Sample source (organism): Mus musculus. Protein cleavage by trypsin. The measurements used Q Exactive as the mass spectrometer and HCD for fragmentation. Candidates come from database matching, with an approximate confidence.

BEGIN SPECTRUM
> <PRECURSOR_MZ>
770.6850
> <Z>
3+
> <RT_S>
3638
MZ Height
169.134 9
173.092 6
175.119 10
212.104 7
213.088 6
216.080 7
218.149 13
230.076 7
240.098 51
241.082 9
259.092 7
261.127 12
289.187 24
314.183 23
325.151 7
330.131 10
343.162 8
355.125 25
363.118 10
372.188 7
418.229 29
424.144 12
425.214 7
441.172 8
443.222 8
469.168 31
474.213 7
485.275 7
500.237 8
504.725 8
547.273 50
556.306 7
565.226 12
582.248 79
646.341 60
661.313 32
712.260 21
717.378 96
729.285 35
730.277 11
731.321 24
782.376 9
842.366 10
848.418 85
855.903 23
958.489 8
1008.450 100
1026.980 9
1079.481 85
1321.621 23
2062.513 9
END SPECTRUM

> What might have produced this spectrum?
EQDNLM(ox)LEK(gg)AC(cam)MAVEEAAK 0.99

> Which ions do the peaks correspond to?
218.149,y2
289.187,y3
418.229,y4
547.273,y5
646.341,y6
717.378,y7
848.418,y8
1008.450,y9
504.725,y9 2+
1079.481,y10
1321.621,y11
661.313,y11 2+
782.376,y13 2+
855.903,y14 2+
1026.980,y17 2+
240.098,b2-H2O
241.082,b2-NH3
355.125,b3-H2O
469.168,b4-H2O
582.248,b5-H2O
729.285,b6-H2O
730.277,b6-NH3
842.366,b7-H2O
230.076,DN internal
259.092,EE internal
261.127,LM(ox) internal
314.183,K(gg)A internal
330.131,EEA internal
343.162,DNL internal
363.118,AC(cam)M internal
372.188,EK(gg) internal
425.214,EK(gg)A-H2O internal
443.222,EK(gg)A internal
474.213,K(gg)AC(cam) internal
485.275,LEK(gg) internal
556.306,LEK(gg)A internal

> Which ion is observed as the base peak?
m/z 1008.450, ion y9, the last 9 residues (CMAVEEAAK), charge 1+.

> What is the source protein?
Zinc finger SWIM domain-containing protein 8 (Zswim8, Q3UHH1), residues 1389 to 1407.

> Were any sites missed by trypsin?
Zero missed sites.

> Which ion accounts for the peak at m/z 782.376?
The peak at m/z 782.376 is y13 2+: the last 13 residues (LEKACMAVEEAAK), charge 2+.